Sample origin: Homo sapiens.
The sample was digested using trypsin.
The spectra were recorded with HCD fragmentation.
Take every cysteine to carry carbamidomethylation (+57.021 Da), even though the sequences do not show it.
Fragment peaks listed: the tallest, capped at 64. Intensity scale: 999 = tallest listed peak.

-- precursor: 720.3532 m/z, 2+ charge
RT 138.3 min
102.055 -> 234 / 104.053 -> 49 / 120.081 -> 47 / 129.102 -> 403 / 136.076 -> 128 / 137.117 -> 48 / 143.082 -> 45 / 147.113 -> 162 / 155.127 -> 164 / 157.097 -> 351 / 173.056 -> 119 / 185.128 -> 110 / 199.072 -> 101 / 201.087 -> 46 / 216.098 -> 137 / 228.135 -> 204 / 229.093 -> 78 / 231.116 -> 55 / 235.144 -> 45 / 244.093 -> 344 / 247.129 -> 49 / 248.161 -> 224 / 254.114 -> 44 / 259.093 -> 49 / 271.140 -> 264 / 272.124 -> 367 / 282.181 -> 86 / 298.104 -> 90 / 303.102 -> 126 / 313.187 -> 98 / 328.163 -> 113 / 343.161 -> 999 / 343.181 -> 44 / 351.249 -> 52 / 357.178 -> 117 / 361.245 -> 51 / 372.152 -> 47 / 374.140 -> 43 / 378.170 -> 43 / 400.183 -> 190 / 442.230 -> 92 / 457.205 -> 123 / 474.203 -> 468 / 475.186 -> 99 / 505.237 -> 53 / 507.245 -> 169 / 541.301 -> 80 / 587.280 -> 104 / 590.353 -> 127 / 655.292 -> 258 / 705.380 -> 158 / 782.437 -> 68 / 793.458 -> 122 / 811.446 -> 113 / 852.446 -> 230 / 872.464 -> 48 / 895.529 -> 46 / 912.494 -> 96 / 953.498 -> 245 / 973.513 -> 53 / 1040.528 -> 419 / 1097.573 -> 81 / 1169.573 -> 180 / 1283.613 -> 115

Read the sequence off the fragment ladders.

Precursor record: m/z 720.3532 | charge 2+ | neutral mass 1438.692 Da.

y ladder, read from the C-terminal end, beginning with water plus a proton (19.018):
y1 147.113: +128.095 = K
y2 248.161: +101.048 = T
y3 361.245: +113.084 = L/I
y5 590.353: +229.108 = maybe Q + T; order not shown
y6 705.380: +115.027 = D
y7 852.446: +147.066 = F
y8 953.498: +101.052 = T
y9 1040.528: +87.030 = S
y10 1169.573: +129.045 = E
y11 1283.613: +114.040 = N
From: last y ion; to: whole peptide (MH+); difference: 156.09 = maybe R, or G + V; order not shown

b ladder (N-terminus first), start = proton (1.007):
b ion 157.097: +156.090 = maybe R, or G + V; order not shown
b ion 271.140: +114.043 = N
b ion 400.183: +129.043 = E

Combined: <gap 156.090>NESTFD<gap 229.108>LTK. These steps give only the mass of each gap. Mass does not tell L from I, so L stands for either.

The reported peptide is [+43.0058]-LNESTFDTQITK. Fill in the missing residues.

156.090 Da is [+43.0058]-L, whose residues add up to 156.090.
229.108 Da is TQ, whose residues add up to 229.106.
The peptide's calculated mass is 1438.694 Da.

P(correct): 99%
Annotated peaks:
  1040.528 y9
  129.102 a1
  157.097 b1
  271.140 b2
  953.498 y8
  102.055 Imm-E
  852.446 y7
  248.161 y2
  400.183 b3
  1169.573 y10
  147.113 y1
  705.380 y6
  590.353 y5
  1283.613 y11
  361.245 y3
  120.081 Imm-F
  254.114 b2-NH3